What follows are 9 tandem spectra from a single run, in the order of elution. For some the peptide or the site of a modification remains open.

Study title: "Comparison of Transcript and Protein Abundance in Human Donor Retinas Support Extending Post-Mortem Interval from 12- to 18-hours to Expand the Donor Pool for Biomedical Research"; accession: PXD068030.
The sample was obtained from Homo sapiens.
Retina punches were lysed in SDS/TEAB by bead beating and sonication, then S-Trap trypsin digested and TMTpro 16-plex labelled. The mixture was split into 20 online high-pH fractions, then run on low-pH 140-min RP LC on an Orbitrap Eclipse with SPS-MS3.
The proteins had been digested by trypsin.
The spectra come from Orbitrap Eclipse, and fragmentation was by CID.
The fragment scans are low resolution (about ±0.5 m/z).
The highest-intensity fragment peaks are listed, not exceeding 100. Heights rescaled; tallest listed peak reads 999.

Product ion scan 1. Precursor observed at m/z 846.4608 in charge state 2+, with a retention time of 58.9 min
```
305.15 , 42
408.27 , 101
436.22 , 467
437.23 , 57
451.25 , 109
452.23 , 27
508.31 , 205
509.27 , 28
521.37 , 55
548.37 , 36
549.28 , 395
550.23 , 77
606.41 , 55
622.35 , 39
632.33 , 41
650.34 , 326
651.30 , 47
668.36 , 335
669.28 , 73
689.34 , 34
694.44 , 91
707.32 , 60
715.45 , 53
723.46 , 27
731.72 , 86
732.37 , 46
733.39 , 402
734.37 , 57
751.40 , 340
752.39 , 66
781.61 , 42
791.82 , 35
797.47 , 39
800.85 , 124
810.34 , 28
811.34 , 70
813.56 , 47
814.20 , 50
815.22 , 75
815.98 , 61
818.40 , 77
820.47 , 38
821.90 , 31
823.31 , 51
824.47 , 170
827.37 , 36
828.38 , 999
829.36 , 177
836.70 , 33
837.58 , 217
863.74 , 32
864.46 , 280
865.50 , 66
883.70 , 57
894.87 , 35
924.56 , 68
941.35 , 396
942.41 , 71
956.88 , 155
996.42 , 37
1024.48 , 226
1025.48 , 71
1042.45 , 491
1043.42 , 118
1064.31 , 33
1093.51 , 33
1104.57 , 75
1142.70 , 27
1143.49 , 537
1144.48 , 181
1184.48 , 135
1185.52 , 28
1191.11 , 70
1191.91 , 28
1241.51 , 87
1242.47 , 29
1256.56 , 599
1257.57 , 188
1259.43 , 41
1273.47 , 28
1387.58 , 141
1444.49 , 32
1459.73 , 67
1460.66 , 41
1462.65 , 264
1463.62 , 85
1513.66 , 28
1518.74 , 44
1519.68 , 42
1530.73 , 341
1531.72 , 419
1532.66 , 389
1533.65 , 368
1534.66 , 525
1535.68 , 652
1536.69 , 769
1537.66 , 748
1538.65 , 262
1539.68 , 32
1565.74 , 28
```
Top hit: [+304.2071]-MLTTIC[+57.0215]C[+57.0215]GK[+304.2071] (very strong, 99%)
Theoretical neutral mass: 1690.9066 Da; Matched intensity: 52%
Marked peaks: 828.38 y4, 1256.56 y8, 1143.49 y7, 1042.45 y6, 436.22 b1, 733.39 b4-H2O, 941.35 y5, 549.28 b2, 751.40 b4, 668.36 y3, 650.34 b3, 864.46 b5, 1024.48 b6, 837.58 precursor-H2O++, 508.31 y2, 1257.57 y8 13C, 1144.48 y7 13C, 829.36 y4 13C, 1184.48 b7, 1043.42 y6 13C, 451.25 y1, 408.27 a1, 1241.51 b8, 550.23 b2 13C, 669.28 y3 13C, 942.41 y5 13C, 811.34 y4-NH3, 752.39 b4 13C, 865.50 b5 13C, 734.37 b4-H2O 13C, 437.23 b1 13C, 521.37 a2, 632.33 b3-H2O, 622.35 a3, 1242.47 b8 13C, 1185.52 b7 13C, 810.34 y4-H2O, 509.27 y2 13C, 452.23 y1 13C

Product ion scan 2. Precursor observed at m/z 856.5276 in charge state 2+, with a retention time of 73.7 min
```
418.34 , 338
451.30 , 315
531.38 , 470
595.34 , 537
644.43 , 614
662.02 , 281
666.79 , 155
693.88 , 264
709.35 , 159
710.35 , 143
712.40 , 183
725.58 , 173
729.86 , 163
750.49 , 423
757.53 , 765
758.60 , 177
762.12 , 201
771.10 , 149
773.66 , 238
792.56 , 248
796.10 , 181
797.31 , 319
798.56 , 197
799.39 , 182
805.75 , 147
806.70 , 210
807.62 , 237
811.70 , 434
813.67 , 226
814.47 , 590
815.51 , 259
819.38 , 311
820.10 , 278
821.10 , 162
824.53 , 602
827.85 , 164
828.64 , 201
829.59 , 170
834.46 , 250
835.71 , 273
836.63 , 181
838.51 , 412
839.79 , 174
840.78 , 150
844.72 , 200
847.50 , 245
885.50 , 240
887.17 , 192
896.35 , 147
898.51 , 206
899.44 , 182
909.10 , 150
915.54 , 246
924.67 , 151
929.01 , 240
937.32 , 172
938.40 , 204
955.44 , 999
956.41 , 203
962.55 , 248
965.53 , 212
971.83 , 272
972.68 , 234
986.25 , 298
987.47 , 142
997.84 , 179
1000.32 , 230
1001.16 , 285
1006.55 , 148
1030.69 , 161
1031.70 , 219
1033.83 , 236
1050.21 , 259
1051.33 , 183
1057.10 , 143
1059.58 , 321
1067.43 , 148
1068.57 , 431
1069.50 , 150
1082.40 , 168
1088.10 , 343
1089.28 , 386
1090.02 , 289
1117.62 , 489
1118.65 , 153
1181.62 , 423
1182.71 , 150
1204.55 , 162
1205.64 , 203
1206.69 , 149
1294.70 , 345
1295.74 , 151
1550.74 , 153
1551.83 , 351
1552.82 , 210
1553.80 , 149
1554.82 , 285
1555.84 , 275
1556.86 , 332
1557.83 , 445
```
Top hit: [+304.2071]-LLLLGTSN[+0.9840]SGK[+304.2071] (very strong, 99%)
Theoretical neutral mass: 1711.0377 Da; Matched intensity: 34%
Marked peaks: 955.44 y7, 757.53 b4, 644.43 b3, 814.47 b5, 595.34 y3, 1117.62 b8, 531.38 b2, 1068.57 y8, 1181.62 y9, 1294.70 y10, 418.34 b1, 797.31 y5, 451.30 y1, 815.51 b5 13C, 915.54 b6, 847.50 precursor-H2O++, 898.51 y6, 938.40 y7-NH3, 956.41 y7 13C, 758.60 b4 13C, 1118.65 b8 13C, 1295.74 y10 13C, 1182.71 y9 13C, 1069.50 y8 13C, 710.35 y4

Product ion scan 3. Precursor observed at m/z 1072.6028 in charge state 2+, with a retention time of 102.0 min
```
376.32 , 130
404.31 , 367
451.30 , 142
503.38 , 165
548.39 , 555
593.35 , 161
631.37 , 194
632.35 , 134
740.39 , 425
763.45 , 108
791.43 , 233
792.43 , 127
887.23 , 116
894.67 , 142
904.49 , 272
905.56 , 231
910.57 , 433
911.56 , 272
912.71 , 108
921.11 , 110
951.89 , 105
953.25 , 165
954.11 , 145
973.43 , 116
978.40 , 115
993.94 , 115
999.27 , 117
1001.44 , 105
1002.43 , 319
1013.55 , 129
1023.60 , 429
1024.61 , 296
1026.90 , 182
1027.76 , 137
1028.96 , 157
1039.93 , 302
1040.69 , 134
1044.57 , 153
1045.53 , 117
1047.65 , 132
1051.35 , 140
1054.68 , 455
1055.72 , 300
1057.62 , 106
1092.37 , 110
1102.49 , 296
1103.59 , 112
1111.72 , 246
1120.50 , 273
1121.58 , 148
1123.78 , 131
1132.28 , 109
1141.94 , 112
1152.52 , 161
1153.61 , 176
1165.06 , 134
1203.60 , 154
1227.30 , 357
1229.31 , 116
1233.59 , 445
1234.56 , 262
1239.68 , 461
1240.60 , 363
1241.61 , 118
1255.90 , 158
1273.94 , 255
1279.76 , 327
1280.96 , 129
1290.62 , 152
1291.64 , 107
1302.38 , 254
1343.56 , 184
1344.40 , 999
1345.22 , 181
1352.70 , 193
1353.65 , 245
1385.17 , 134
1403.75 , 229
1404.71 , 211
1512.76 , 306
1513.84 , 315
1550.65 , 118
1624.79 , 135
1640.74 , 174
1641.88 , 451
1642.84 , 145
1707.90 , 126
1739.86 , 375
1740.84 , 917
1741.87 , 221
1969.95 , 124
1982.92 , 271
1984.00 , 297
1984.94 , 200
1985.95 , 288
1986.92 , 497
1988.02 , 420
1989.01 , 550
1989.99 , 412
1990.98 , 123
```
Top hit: [+304.2071]-VVQC[+57.0215]ISELGIFGVYVR with an M+1 precursor (very strong, 99%)
Theoretical neutral mass: 2142.1832 Da; Matched intensity: 35%
Marked peaks: 1239.68 y11, 1233.59 b8, 910.57 y8, 1023.60 y9, 740.39 y6, 1739.86 y15, 404.31 b1, 1240.60 y11 13C, 1513.84 y13 13C, 1512.76 y13, 1024.61 y9 13C, 1102.49 b7-H2O, 1120.50 b7, 911.56 y8 13C, 904.49 b5, 1234.56 b8 13C, 791.43 b4, 1403.75 b10, 1404.71 b10 13C, 631.37 b3, 1352.70 y12, 1640.74 y14, 503.38 b2, 593.35 y5, 1152.52 y10, 1290.62 b9, 1121.58 b7 13C, 376.32 a1, 792.43 b4 13C, 763.45 a4, 1291.64 b9 13C

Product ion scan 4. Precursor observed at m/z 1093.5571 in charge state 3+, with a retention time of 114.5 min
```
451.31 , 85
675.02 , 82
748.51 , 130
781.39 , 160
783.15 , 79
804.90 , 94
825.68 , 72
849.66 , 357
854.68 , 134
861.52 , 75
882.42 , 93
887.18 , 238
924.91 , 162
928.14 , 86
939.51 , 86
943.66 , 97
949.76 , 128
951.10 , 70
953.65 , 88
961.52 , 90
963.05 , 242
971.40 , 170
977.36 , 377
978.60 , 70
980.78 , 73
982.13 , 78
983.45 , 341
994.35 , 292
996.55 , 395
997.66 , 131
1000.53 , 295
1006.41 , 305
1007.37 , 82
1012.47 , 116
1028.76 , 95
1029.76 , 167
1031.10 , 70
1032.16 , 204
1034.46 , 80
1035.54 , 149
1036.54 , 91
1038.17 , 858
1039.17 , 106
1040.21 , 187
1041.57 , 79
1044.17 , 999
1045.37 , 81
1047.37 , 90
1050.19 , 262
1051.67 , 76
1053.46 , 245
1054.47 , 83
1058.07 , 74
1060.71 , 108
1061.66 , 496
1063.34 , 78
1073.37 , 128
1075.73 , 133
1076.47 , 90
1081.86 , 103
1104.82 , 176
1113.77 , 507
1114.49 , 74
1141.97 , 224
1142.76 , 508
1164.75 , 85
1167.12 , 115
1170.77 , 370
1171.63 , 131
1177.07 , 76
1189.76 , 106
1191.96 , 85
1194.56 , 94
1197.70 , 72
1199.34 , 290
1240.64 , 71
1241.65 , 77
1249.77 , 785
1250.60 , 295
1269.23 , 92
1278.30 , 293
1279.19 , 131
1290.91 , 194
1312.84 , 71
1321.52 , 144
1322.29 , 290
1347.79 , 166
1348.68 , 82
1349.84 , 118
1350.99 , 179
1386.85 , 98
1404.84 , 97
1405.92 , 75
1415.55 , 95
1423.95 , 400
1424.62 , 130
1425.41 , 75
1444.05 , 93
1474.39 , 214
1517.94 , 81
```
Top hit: [+304.2071]-LADQC[+57.0215]TGLQGFLVFHSFGGGTGSGFTSLL (very strong, 99%)
Theoretical neutral mass: 3277.6402 Da; Matched intensity: 30%
Marked peaks: 1249.77 b21++, 1113.77 b17++, 1423.95 b25++, 996.55 y11 or b15++, 1170.77 b19++, 1278.30 b22++, 994.35 y20++, 1199.34 b20++, 1053.46 y12, 1141.97 b18++, 1474.39 b26++, 1040.21 b16++, 781.39 y8, 1321.52 b23++, 1424.62 y15, 1194.56 y24++, 882.42 y9, 928.14 b14++, 939.51 y10, 1054.47 y12 13C, 1517.94 b27++, 1312.84 b23-H2O++, 1240.64 b21-H2O++, 1031.10 b16-H2O++

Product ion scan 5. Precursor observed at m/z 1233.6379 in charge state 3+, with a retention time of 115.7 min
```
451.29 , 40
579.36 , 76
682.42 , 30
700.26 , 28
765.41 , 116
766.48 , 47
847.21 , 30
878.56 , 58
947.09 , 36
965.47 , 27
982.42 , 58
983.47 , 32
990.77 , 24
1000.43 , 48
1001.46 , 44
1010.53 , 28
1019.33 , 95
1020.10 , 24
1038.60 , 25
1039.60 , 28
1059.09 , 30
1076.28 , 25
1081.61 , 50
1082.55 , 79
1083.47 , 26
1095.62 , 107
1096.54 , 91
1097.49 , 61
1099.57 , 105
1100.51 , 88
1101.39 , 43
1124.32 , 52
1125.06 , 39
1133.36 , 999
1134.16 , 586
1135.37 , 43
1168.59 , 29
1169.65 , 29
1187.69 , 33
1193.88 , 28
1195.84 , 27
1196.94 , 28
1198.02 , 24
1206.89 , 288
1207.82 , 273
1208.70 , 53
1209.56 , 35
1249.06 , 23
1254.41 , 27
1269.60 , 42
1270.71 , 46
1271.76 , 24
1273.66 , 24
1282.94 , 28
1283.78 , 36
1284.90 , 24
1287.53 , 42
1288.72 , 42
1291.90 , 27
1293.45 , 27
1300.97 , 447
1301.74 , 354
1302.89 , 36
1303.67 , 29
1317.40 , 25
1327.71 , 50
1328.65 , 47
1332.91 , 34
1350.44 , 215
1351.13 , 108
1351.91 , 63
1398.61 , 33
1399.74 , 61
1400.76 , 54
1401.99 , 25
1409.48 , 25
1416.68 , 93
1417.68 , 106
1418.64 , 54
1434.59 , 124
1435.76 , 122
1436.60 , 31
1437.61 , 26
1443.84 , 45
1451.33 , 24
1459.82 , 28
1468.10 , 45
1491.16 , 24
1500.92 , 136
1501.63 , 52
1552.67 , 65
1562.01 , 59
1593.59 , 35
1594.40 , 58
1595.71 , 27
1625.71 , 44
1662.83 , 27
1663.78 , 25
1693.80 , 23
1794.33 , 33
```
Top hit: IWDVSVNSVVSTFPMGSTVLDQQLGC[+57.0215]LWQK[+304.2071] (very strong, 99%)
Theoretical neutral mass: 3697.8809 Da; Matched intensity: 47%
Marked peaks: 1133.36 y17++, 1300.97 y20++, 1206.89 y18++, 1350.44 y21++, 1434.59 b13 or y23-H2O++, 765.41 y3, 1095.62 y6, 1417.68 b13-NH3, 1099.57 b10, 1019.33 y15++, 1416.68 b13-H2O, 1096.54 y6 13C, 1100.51 b10 13C, 1082.55 b10-NH3, 579.36 y2, 1399.74 y22++, 878.56 y4, 1418.64 b13-NH3 13C, 1000.43 b9, 766.48 y3 13C, 1269.60 b12-H2O, 451.29 y1, 1168.59 b11-H2O, 700.26 b6, 1662.83 b15, 1083.47 b10-NH3 13C, 1663.78 b15 13C, 1038.60 y5

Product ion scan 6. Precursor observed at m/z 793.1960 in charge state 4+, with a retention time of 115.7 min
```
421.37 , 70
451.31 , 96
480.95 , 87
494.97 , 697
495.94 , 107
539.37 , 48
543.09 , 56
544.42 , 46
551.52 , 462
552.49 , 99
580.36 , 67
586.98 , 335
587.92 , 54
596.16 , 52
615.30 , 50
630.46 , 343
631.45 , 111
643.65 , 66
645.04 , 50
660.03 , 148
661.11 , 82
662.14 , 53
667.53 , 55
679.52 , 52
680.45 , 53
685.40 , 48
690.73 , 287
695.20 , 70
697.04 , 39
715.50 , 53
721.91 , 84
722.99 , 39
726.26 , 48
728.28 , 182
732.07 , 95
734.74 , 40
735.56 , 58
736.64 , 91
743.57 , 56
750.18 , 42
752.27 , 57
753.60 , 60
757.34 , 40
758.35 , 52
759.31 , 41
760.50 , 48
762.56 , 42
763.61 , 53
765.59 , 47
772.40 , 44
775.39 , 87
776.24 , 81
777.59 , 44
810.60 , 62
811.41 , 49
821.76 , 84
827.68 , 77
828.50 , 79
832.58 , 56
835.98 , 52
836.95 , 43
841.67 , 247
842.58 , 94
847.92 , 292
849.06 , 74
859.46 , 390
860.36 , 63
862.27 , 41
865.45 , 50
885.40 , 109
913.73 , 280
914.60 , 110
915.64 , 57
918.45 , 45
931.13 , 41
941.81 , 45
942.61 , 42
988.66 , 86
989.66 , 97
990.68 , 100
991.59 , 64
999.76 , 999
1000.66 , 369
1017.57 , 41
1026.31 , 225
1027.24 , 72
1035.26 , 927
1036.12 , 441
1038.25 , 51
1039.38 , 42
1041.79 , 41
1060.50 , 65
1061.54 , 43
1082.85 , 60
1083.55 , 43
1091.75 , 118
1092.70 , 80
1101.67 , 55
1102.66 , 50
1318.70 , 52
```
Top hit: [+304.2071]-VILPNFLANGGDGFQ[+0.9840]MIK[+304.2071]DELLR (weak, 60%); or [+304.2071]-VILPNFLAN[+0.9840]GGDGFQMIK[+304.2071]DELLR (very weak, 35%)
Marked peaks, assuming the first: 999.76 y15++, 1035.26 y16++, 494.97 b6++, 551.52 b7++, 630.46 b3, 586.98 b8++, 690.73 y16+++, 841.67 b5, 728.28 y17+++, 1091.75 y17++, 631.45 b3 13C, 885.40 y12++ or y21+++, 990.68 b16++ or y15-H2O++, 842.58 b5 13C, 988.66 b6, 1101.67 b7

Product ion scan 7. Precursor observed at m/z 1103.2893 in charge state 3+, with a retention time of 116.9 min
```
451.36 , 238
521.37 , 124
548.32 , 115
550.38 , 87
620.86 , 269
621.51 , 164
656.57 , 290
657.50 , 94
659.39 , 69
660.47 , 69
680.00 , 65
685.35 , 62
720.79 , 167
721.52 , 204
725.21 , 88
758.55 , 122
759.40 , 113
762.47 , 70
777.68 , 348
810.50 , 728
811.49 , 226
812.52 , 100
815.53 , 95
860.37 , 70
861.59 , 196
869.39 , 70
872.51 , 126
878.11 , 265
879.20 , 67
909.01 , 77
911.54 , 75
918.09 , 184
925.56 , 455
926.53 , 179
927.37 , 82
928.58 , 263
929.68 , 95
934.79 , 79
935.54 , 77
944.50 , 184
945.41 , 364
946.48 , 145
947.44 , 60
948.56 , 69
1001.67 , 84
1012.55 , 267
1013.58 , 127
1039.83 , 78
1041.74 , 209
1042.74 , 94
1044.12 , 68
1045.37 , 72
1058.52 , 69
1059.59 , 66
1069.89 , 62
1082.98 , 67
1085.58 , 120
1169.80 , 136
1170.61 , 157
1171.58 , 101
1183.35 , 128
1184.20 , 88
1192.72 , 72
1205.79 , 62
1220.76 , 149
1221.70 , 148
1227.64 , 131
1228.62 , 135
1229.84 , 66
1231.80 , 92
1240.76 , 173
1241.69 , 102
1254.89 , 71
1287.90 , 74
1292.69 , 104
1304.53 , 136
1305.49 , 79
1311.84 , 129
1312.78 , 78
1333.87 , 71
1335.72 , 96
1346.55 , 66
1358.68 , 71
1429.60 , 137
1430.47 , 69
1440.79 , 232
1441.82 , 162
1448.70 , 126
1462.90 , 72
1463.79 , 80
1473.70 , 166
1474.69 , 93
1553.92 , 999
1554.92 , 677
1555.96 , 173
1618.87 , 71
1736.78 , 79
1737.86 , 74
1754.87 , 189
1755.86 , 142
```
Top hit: [+304.2071]-QLLVGIIQAAELPALDMGGTSDPYVK[+304.2071] (very strong, 99%)
Theoretical neutral mass: 3306.8394 Da; Matched intensity: 57%
Marked peaks: 1553.92 b12, 810.50 y4, 1554.92 b12 13C, 925.56 y5, 777.68 b12++, 1012.55 y6, 878.11 y14++, 928.58 b6, 451.36 y1, 1440.79 b11, 811.49 y4 13C, 1041.74 b7, 861.59 b14++, 1754.87 y14, 918.09 b15++, 926.53 y5 13C, 1240.76 b9, 1473.70 y11, 1441.82 b11 13C, 1170.61 y8, 1755.86 y14 13C, 1169.80 b8, 1227.64 y9, 1311.84 b10, 1183.35 b21-H2O++, 1013.58 y6 13C, 758.55 b4, 1241.69 b9 13C, 1171.58 y8 13C, 815.53 b5, 929.68 b6 13C, 1042.74 b7 13C, 1474.69 y11 13C, 550.38 y2, 1312.78 b10 13C, 909.01 b15-H2O++, 911.54 b6-NH3, 1358.68 y10, 659.39 b3, 680.00 y10++

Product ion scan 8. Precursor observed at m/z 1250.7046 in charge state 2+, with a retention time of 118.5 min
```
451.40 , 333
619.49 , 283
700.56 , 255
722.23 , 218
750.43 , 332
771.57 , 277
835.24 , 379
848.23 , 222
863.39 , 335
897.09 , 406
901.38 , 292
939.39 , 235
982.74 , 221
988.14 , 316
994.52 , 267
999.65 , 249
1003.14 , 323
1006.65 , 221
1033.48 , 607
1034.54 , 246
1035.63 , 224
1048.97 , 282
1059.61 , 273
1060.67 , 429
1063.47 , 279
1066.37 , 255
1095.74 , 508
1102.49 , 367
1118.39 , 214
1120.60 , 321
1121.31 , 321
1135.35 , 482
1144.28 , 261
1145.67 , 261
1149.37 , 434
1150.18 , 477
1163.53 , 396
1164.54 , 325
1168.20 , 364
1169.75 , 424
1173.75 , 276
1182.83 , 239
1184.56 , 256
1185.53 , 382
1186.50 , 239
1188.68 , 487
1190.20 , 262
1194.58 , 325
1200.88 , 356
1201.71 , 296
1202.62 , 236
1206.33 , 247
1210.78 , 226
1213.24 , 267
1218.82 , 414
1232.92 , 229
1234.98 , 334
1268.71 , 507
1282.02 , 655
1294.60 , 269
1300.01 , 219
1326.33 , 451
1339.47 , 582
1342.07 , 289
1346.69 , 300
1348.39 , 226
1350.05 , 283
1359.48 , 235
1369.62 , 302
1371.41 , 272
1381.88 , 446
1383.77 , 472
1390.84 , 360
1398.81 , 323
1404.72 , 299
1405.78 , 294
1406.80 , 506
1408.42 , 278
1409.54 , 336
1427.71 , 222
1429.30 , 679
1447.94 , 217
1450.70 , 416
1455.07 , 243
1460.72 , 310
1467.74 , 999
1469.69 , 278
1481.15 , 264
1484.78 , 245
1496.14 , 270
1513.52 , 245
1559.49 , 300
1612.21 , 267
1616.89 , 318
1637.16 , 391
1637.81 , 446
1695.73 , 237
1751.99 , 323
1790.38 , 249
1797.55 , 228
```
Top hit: [+304.2071]-TSWAIGLSVADLAESIMK[+304.2071] (strong, 90%)
Theoretical neutral mass: 2499.3904 Da; Matched intensity: 16%
Marked peaks: 1467.74 y11, 1033.48 b7, 1095.74 y7, 1637.81 y13, 1102.49 b8-H2O, 863.39 b5, 451.40 y1, 750.43 b4, 1120.60 b8, 1034.54 b7 13C, 1210.78 y8, 982.74 y6, 722.23 a4

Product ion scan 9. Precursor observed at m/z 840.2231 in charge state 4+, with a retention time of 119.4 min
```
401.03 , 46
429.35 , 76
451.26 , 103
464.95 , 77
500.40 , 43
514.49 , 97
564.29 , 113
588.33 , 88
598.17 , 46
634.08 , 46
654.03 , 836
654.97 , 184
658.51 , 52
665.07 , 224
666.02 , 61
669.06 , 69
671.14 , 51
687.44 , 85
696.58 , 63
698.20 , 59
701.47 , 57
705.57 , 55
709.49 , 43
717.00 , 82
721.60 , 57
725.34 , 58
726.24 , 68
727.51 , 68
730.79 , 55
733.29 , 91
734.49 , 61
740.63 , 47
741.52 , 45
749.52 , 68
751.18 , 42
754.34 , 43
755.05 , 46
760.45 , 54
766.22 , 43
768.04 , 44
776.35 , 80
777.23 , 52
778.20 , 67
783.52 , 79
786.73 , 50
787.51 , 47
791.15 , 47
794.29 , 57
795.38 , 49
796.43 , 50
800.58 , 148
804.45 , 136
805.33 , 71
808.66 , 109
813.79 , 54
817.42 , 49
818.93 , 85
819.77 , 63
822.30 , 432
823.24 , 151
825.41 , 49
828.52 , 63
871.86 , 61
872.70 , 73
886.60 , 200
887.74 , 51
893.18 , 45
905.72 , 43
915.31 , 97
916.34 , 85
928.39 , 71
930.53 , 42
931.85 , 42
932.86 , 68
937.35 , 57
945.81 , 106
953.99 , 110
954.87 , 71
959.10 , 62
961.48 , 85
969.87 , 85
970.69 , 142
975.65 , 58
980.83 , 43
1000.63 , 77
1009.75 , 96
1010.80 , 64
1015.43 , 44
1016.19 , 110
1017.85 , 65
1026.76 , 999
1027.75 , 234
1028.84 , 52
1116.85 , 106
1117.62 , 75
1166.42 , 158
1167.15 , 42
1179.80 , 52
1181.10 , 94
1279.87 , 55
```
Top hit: no peptide assigned